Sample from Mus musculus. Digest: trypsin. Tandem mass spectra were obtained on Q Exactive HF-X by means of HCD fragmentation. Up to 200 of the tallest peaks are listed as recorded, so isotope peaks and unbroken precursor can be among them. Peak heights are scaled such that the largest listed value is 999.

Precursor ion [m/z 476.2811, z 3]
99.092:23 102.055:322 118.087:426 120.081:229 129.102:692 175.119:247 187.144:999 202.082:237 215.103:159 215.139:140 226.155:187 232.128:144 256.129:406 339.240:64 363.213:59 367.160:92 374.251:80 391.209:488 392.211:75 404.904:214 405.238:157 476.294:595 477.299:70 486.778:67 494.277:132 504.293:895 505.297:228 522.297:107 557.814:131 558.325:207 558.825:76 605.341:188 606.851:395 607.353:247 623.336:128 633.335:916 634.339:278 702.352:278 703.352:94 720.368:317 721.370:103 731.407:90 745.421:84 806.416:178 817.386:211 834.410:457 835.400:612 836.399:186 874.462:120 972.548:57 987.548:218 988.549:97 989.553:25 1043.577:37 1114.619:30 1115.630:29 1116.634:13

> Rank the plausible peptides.
TLPKLEEELKAR
Confidence: near certain, 99%

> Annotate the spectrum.
187.14 is a2; 606.85 is y10^2+; 102.06 is Imm-E; 175.12 is y1; 607.35 is y10^2+ isotope; 987.55 is y8; 404.90 is y10^3+; 558.33 is y9^2+; 405.24 is y10^3+ isotope; 215.14 is b2; 494.28 is y8^2+; 874.46 is y7; 988.55 is y8 isotope; 745.42 is y6; 374.25 is y3; 558.83 is y9^2+ isotope; 339.24 is internal LPK; 989.55 is y8 2nd isotope
Probable co-eluting peptide: RSFIESNV (2+), giving 118.09 is y1; 232.13 is y2; 391.21 is b3; 504.29 is b4; 633.34 is b5; 720.37 is b6; 834.41 is b7